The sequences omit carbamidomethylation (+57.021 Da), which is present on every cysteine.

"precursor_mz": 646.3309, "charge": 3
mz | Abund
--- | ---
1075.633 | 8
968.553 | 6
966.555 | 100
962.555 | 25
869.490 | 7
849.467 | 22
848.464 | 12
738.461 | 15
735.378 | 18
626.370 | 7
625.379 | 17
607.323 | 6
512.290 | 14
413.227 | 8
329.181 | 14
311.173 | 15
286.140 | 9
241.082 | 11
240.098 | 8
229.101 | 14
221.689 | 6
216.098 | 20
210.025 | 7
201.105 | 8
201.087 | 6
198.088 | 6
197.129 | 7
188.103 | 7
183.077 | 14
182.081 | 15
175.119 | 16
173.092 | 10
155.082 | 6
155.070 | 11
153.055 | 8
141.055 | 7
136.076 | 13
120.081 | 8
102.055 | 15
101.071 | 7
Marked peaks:
| m/z | ion |
|---|---|
| 175.119 | y1 +R |
| 413.227 | y3 +TH |
| 512.290 | y4 +V |
| 625.379 | y5 +L |
| 738.461 | y6 +I |
| 869.490 | y7 +M |
| 966.555 | y8 +P |
| 201.087 | b2 +EA |
| 183.077 | b2-H2O |
| 102.055 | a1 |
| 173.092 | a2 |
| 197.129 | internal VP |
| 201.105 | internal PM-CO |
| 229.101 | internal PM |
| 286.140 | internal DGL |
| 101.071 | imm Q |
Proposed sequence: EAEEQDGLVPMILVTHR
How sure: 99%
Other candidates: none in contention
Modifications: none
Formula: C83H137N23O28S
Calculated monoisotopic mass: 1935.9724 Da
Error: -0.8 ppm
Share of listed intensity explained: 50%
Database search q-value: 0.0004
Residues whose order the peaks leave open: E1-A2, E3-V9, T15-H16

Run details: Digest: trypsin. The instrument in this experiment was Orbitrap Fusion. Fragment m/z values are singly charged equivalents where a charge could be assigned, and as recorded otherwise.